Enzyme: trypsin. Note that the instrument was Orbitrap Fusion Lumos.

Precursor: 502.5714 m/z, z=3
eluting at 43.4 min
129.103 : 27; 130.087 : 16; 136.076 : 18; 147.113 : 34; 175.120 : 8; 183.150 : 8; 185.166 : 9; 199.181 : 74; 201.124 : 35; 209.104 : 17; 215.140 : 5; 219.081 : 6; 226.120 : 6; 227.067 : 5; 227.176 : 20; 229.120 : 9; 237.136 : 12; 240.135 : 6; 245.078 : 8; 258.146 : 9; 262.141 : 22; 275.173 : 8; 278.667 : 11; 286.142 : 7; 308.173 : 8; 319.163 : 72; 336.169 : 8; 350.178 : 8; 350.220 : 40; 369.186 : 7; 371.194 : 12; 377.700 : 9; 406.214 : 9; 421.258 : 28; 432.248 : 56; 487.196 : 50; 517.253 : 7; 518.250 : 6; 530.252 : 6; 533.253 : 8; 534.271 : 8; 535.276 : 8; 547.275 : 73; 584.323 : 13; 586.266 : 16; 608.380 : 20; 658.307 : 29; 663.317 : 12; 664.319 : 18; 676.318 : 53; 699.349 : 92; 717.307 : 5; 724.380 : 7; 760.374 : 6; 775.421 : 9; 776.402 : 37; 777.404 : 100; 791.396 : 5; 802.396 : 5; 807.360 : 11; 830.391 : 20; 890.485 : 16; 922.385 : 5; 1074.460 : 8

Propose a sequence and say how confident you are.
IVHAYDMEDLGDK (99%)

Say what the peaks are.
  129.103 y1-H2O
  130.087 y1-NH3
  136.076 Imm-Y
  147.113 y1
  185.166 a2
  201.124 internal DL-CO
  209.104 internal HA
  227.067 internal ED-H2O
  229.120 internal DL
  237.136 internal VH
  245.078 internal ED
  262.141 y2
  286.142 internal DLG
  308.173 internal VHA
  319.163 y3
  350.178 b6²⁺
  350.220 b3
  421.258 b4
  432.248 y4
  487.196 internal HAYD
  530.252 y5-NH3
  547.275 y5
  584.323 b5
  658.307 y6-H2O
  676.318 y6
  699.349 b6
  802.396 a7
  807.360 y7
  830.391 b7
  922.385 y8
  1074.460 b9
Likely also present: LILEQMQK/2 at m/z 501.79, with b2 227.176, y2 275.173, y3 406.214, y4 534.271, y5 663.317, y6 776.402